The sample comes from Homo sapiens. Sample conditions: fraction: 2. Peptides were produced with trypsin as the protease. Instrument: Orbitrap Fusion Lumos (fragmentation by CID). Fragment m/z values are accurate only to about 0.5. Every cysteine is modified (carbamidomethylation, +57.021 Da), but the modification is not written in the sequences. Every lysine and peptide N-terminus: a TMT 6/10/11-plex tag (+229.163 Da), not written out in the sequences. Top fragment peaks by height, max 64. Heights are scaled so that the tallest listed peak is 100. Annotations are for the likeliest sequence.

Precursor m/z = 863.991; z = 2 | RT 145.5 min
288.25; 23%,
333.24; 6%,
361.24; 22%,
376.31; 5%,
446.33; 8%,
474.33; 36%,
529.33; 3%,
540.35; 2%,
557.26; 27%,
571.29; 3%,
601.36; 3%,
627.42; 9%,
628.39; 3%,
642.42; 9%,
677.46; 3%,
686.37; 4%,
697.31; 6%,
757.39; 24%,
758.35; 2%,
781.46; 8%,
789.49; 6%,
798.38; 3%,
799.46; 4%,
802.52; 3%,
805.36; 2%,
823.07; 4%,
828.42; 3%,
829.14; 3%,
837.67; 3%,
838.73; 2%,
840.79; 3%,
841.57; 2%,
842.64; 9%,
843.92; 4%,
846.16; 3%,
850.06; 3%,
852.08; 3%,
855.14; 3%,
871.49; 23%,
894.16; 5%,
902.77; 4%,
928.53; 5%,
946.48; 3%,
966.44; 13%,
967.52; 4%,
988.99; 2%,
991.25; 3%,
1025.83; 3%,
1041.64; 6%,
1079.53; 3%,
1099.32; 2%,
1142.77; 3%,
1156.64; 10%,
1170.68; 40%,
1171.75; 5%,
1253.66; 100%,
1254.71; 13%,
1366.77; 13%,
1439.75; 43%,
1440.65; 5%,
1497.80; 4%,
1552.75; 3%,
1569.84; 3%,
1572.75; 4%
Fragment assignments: 288.25 y2 | 557.26 y5 | 686.37 y6 | 799.46 y7 | 946.48 y8 | 1156.64 y10 | 1253.66 y11 | 627.42 y11 2+ | 1366.77 y12 | 361.24 b1 | 474.33 b2 | 571.29 b3 | 781.46 b5 | 1170.68 b8 | 1439.75 b11 | 1552.75 b12 | 540.35 y5-NH3 | 333.24 a1 | 446.33 a2 | 1142.77 a8 | 855.14 p-H2O 2+ | 1171.75 b8 iso1 | 1254.71 y11 iso1 | 1440.65 b11 iso1
Peptide call: MLPPLFLEPGDLR
How sure: very high, 99%
PTMs: only the fixed ones
Chemical formula: C78[13C]4H132N17[15N]O20S
Calculated mass: 1725.9691 Da
Explained intensity: 66%
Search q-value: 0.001
Protein: Cytochrome c oxidase subunit 2 (MT-CO2, P00403)
Specificity: one end was not made by the enzyme
Order taken from the database: P4-L5, P9-D11